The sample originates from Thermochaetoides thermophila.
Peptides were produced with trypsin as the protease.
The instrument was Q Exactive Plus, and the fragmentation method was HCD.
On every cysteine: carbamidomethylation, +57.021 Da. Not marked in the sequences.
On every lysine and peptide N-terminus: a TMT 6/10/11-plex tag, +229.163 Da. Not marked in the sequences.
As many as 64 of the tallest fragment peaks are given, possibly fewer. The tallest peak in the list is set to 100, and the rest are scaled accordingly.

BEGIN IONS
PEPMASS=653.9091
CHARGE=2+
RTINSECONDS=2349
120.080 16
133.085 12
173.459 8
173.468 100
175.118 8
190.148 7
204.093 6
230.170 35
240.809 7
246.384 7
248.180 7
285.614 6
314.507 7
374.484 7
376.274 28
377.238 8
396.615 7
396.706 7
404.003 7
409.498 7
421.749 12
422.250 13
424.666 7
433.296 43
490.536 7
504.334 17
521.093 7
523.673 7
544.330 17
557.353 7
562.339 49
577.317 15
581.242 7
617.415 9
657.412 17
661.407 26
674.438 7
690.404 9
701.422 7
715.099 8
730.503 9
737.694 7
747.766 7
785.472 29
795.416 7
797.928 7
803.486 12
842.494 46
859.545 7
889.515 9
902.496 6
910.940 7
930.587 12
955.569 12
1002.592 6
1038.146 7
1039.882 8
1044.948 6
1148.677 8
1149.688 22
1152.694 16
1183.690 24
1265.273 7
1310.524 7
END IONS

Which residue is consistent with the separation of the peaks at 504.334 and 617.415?
The spacing comes out at 113.081. That corresponds to leucine or isoleucine (L/I), residue mass 113.084.

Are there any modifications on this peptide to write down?
No.

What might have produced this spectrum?
  FAELIQK 99%

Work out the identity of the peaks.
* 376.274 = y1
* 504.334 = y2
* 617.415 = y3
* 730.503 = y4
* 859.545 = y5
* 930.587 = y6
* 377.238 = b1
* 577.317 = b3
* 690.404 = b4
* 803.486 = b5
* 785.472 = b5-18
* 120.080 = imm F
* 230.170 = tag ion

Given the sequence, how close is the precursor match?
Error -2.0 ppm vs. calculated m/z 653.9104.

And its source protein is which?
Elongation factor 1-alpha (CTHT_0012210, G0S136, Chaetomium thermophilum), residues 371 to 377.